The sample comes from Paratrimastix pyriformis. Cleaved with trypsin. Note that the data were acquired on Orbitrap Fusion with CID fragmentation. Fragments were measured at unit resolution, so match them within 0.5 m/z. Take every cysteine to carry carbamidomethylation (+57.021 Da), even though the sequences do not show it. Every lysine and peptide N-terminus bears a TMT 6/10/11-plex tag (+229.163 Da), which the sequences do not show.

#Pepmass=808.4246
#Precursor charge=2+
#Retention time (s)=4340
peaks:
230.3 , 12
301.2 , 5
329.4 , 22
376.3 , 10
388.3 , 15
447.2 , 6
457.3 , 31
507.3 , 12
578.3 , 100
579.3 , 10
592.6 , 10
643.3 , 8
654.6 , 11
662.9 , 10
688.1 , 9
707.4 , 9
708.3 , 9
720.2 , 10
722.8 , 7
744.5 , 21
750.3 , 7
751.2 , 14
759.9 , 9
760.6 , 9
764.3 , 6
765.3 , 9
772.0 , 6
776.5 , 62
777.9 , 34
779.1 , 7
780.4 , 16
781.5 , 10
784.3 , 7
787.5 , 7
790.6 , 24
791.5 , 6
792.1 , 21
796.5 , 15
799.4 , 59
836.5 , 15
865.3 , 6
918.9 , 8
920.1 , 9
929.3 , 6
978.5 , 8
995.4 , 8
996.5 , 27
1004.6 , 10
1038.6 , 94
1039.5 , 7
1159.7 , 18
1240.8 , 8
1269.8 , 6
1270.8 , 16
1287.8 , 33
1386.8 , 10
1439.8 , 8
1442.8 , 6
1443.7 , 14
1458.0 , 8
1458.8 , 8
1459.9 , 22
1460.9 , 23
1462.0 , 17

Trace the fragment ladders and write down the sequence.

The precursor has m/z 808.4246 and charge 2+, which gives a neutral mass of 1614.835 Da.

Reading the y ions from the C-terminus, with water plus a proton (19.018) as the start:
y1 376.3: +357.3 = K(+229.16)
y2 507.3: +131.0 = M
y3 578.3: +71.0 = A
y5 780.4: +202.1 = maybe A + M, or D + S, or T + T; order not shown
y7 996.5: +216.1 = maybe D + T, or E + S; order not shown
y8 1159.7: +163.2 = Y
y9 1287.8: +128.1 = Q
Last y ion to whole peptide (MH+): 328.0 = V with the terminal +229.16

Beginning at a proton (1.007), read the b ions from the N-terminus:
b1 329.4: +328.4 = V with the terminal +229.16
b2 457.3: +127.9 = Q
b4 707.4: +250.1 = maybe H + L/I, or S + Y; order not shown
b5 836.5: +129.1 = E
b7 1038.6: +202.1 = maybe A + M, or D + S, or T + T; order not shown
b9 1240.8: +202.2 = maybe A + M, or D + S, or T + T; order not shown
MH+ minus water minus the last b ion: 357.0 = K(+229.16)

Given the precursor mass, the b ion at 707.4 and the y ion at 996.5 break bonds that are 87.1 apart: S

Partial sequence: VQYSE<202.1>AMK.

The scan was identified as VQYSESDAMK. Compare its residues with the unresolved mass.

SD weighs 202.059, for the gap of 202.1.
Peptide mass: 1614.833 Da (calculated).

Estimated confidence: confident, 99%
Assigned peaks:
301.2,a1
329.4,b1
376.3,y1
457.3,b2
507.3,y2
578.3,y3
579.3,y3 M+1
707.4,b4
780.4,y5
781.5,y5 M+1
799.4,precursor-18(2+)
836.5,b5
978.5,y7-18
996.5,y7
1038.6,b7
1039.5,b7 M+1
1159.7,y8
1240.8,b9
1287.8,y9